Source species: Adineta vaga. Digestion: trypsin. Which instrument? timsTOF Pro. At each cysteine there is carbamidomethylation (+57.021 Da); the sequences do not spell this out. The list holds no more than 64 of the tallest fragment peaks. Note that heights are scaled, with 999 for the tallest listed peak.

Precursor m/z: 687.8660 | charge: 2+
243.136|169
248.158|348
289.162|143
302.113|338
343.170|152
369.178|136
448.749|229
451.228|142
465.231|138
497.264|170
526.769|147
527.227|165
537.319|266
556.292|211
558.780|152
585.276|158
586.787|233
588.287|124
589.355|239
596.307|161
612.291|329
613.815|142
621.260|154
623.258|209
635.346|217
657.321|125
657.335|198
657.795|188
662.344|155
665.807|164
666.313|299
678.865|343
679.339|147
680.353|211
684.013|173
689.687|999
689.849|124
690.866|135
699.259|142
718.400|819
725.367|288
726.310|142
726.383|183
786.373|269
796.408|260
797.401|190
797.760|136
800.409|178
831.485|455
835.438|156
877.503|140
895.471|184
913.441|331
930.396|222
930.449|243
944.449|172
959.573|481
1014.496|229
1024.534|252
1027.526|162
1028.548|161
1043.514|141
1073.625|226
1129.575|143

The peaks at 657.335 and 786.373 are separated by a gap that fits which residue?
The two peaks differ by 129.038; this matches glutamate (E), residue mass 129.043.

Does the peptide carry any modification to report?
No, none.

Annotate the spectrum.
- y2+, 248.158
- b2+, 302.113
- b4-NH3+, 527.227
- y9++, 537.319
- y5+, 589.355
- b5+, 657.335
- p-H2O++, 678.865
- y6+, 718.400
- b6+, 786.373
- y7+, 831.485
- y8+, 959.573
- b8+, 1014.496
- y9+, 1073.625

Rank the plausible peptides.
DWNKLEVEITK
Confidence: firm